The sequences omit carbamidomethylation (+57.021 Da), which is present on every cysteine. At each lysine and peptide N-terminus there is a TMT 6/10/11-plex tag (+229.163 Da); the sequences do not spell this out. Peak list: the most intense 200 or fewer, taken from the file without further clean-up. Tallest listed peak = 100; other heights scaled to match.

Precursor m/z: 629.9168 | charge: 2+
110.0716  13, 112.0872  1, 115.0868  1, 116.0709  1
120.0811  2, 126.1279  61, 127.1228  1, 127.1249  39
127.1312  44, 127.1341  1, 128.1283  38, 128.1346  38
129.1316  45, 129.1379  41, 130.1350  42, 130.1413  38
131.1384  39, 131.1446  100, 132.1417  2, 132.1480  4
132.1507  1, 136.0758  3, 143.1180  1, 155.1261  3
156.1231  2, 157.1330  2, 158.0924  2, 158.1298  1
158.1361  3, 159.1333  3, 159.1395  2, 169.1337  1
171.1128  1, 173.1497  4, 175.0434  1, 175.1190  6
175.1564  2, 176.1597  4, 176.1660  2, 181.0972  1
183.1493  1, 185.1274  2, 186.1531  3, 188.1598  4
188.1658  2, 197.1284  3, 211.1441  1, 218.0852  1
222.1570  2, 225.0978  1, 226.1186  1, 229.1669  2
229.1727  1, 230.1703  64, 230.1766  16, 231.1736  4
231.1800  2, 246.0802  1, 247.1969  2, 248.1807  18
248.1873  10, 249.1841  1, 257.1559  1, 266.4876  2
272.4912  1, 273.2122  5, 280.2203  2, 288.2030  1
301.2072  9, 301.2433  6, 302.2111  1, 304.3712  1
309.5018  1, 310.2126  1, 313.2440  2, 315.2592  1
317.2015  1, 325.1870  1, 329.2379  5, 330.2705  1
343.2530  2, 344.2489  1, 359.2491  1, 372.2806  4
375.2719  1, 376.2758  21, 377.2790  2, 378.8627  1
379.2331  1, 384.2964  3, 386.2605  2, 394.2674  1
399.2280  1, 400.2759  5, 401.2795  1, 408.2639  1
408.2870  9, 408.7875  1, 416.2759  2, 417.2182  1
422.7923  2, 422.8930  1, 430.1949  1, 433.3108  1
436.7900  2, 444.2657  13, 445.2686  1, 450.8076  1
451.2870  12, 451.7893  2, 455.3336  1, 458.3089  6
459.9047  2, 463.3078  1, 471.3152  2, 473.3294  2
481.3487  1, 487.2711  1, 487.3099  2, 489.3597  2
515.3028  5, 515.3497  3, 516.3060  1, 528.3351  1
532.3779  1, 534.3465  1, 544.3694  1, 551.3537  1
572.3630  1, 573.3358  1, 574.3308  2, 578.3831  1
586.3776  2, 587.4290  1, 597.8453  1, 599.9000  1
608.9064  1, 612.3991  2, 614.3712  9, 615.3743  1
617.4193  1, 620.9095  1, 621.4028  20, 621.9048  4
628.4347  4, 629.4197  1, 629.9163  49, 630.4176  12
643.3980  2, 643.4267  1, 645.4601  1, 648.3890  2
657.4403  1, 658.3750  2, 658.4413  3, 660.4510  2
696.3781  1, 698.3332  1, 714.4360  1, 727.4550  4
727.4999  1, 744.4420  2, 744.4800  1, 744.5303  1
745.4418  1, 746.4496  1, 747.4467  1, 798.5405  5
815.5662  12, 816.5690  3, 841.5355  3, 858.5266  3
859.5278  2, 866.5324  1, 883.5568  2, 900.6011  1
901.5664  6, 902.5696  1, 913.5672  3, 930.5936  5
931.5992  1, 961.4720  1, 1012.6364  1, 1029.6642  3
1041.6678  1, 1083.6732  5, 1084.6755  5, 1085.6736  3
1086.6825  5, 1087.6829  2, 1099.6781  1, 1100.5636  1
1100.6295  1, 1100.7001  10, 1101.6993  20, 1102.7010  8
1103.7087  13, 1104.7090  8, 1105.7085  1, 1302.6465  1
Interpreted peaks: y1 = 376.2758; y2 = 532.3779; y3 = 645.4601; y4 = 744.5303; y5 = 815.5662; y5^2+ = 408.2870; y6 = 930.5936; b1 = 329.2379; b2 = 444.2657; b3 = 515.3028; b4 = 614.3712; b5 = 727.4550; b6 = 883.5568; y1-NH3 = 359.2491; y2-NH3 = 515.3497; y4-NH3 = 727.4999; y5-NH3 = 798.5405; y6-NH3 = 913.5672; b6-NH3 = 866.5324; a1 = 301.2433; a3 = 487.3099; a4 = 586.3776; precursor-H2O^2+ = 620.9095; precursor-NH3^2+ = 621.4028; precursor^2+ = 629.9163; immonium R-NH3 = 112.0872; tag ion = 230.1703; tag reporter = 126.1279; tag reporter = 127.1228; tag reporter = 127.1249; tag reporter = 127.1312; tag reporter = 127.1341; tag reporter = 128.1283; tag reporter = 128.1346; tag reporter = 129.1316; tag reporter = 129.1379; tag reporter = 130.1350; tag reporter = 130.1413; tag reporter = 131.1384; tag reporter = 131.1446; tag reporter 13C = 132.1417; tag reporter 13C = 132.1480; tag ion 13C = 231.1736; y1 13C = 377.2790; y5^2+ 13C = 408.7875; b2 13C = 445.2686; b3 13C = 516.3060; b4 13C = 615.3743; precursor-NH3^2+ 13C = 621.9048; precursor^2+ 13C = 630.4176; y5 13C = 816.5690; y6 13C = 931.5992
ID: VDAVIRK - firm
Elemental formula: C51[13C]8H105N13[15N]2O14
Theoretical neutral mass: 1257.8175 Da
Error: +1.3 ppm
Explained intensity: 68%
Bonds covered: 6 of 6
Protein: Stalled ribosome sensor GCN1 (GCN1, Q92616)

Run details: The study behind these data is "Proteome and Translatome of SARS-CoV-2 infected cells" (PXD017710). The sample analysed here came from Homo sapiens. Protease for the digest: trypsin. Instrument and fragmentation method: Q Exactive HF, HCD.